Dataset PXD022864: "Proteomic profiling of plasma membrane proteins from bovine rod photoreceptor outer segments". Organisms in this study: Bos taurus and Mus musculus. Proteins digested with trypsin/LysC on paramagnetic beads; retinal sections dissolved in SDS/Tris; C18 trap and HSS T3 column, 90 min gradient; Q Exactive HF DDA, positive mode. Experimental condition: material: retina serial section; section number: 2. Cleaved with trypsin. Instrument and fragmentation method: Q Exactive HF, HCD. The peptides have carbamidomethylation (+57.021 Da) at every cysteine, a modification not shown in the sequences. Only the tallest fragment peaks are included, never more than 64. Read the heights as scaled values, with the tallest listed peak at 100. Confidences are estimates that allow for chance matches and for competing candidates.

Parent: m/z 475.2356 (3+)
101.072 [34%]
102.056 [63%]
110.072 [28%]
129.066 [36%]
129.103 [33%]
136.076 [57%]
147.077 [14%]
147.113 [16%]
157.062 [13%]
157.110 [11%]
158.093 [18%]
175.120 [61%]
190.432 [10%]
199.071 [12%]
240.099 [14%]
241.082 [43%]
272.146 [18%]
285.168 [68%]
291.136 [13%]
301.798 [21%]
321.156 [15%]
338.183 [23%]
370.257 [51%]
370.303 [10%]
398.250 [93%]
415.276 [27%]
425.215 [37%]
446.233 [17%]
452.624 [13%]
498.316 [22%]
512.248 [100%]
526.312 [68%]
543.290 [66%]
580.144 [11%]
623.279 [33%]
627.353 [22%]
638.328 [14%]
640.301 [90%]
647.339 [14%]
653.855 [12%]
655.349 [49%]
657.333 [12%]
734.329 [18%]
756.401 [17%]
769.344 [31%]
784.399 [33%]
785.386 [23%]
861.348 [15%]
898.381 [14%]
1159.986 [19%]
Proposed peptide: RQLQEEQSSYR
ID confidence: 99%
Elemental formula: C58H94N20O22; Theoretical neutral mass: 1422.6852 Da; Error: -0.1 ppm; Explained intensity: 65%; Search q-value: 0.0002; Protein: Rootletin (Crocc, Q8CJ40)
Fragment annotation:
  101.072 immonium Q
  102.056 immonium E
  136.076 immonium Y
  157.110 y1-H2O
  158.093 y1-NH3
  175.120 y1
  285.168 b2
  321.156 y2-NH3
  338.183 y2
  370.257 a3
  398.250 b3
  425.215 y3
  498.316 a4
  512.248 y4
  526.312 b4
  623.279 y5-NH3
  638.328 b5-NH3
  640.301 y5
  655.349 b5
  756.401 a6
  769.344 y6
  784.399 b6
  898.381 y7